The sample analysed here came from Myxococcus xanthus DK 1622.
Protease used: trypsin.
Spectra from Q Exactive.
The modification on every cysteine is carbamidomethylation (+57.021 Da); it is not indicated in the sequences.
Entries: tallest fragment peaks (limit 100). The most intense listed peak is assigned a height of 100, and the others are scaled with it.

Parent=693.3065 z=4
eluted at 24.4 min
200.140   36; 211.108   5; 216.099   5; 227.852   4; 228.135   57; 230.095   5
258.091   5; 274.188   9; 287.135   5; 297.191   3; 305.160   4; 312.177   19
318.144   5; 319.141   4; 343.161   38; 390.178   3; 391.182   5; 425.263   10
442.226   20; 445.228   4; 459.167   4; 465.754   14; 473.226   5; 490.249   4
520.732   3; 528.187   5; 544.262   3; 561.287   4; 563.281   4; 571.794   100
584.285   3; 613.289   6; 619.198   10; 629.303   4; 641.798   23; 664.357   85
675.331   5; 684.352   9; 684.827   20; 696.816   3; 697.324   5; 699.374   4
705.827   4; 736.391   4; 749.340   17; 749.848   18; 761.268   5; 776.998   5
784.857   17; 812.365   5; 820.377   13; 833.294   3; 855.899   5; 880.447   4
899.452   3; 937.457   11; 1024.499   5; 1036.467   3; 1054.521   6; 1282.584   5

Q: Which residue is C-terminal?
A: R, arginine.

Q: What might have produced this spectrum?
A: NLDVPCSNCAAASQGSNSGGSSSHIHR
Estimated confidence: 99%
Not ruled out: none found

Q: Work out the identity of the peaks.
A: a2+ 200.140, b2-NH3+ 211.108, internal-SQ 216.099, b2+ 228.135, internal-PC-CO 230.095, internal-PC 258.091, internal-ASQ 287.135, y2+ 312.177, b3+ 343.161, y3+ 425.263, b4+ 442.226, internal-PCSN 459.167, y12++ 613.289, internal-PCSNC 619.198, y13++ 641.798, y14-H2O++ 696.816, y14-NH3++ 697.324, y14++ 705.827, y6+ 736.391, y15++ 749.340, y15++ M+1 749.848, y23+++ 776.998, y16++ 784.857, y17++ 820.377, y18++ 855.899, y8+ 880.447, y9+ 937.457, y10+ 1024.499, y21++ 1036.467, y13+ 1282.584

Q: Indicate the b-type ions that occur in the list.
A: b2, b3 and b4.

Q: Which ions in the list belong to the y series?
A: y2, y3, y6, y8, y9, y10, y12, y13, y14, y15, y16, y17, y18, y21 and y23.

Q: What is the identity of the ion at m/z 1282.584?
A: That peak, m/z 1282.584, is y13+: the last 13 residues (GSNSGGSSSHIHR), charge 1+.

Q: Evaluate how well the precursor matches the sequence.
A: The calculated m/z is 693.3059, so the error is +0.9 ppm.